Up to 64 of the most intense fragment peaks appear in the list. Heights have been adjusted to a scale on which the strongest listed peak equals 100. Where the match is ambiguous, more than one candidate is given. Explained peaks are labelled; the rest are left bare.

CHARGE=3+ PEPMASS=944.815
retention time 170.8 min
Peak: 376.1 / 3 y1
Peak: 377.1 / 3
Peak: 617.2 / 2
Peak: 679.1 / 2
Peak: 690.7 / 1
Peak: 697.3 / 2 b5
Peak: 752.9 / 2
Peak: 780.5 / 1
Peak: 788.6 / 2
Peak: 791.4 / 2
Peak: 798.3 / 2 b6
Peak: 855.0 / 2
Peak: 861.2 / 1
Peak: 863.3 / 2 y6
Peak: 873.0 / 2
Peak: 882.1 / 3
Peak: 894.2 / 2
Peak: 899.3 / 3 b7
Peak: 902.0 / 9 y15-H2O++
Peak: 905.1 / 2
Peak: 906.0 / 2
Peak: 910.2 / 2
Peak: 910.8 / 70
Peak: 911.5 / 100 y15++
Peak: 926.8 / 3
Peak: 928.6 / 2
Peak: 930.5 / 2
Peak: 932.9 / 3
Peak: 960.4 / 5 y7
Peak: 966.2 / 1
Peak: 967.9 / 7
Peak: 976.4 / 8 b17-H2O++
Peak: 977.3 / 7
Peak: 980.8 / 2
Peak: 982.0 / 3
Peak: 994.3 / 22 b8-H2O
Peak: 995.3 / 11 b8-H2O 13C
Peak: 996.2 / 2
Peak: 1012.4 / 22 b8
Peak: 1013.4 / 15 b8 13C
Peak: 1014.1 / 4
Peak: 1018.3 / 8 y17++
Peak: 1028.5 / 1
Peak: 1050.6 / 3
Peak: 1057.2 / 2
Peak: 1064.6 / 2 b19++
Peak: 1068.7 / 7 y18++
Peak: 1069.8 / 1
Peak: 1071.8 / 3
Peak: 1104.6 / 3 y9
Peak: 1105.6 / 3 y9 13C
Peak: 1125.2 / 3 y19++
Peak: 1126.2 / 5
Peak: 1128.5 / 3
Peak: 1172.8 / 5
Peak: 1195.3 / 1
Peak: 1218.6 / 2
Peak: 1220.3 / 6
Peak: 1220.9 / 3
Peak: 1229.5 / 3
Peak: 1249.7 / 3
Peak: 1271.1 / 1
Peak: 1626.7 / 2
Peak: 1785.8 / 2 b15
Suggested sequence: YSFWLTTIPEQSFQGSPSADTLK(+229.16) (firm)
Modifications: a TMT 6/10/11-plex tag on K23 | Molecular formula: C128[13C]4H195N28[15N]O40 | Monoisotopic mass: 2831.4221 Da | Bond coverage: 11 of 22 | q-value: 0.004 | Protein's organism: Homo sapiens | Order not fixed by the main ion series: Y1-W4, P9-Q14, S18-A19, D20-L22

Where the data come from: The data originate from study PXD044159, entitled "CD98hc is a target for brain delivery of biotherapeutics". Species: Homo sapiens. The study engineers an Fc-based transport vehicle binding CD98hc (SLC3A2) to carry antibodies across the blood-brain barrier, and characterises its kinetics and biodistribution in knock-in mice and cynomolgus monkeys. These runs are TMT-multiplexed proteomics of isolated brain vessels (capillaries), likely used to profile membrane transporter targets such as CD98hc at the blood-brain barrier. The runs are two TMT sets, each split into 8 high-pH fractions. The proteins were cleaved with trypsin. Instrument and fragmentation method: Orbitrap Fusion, CID. Fragment m/z values are accurate only to about 0.5.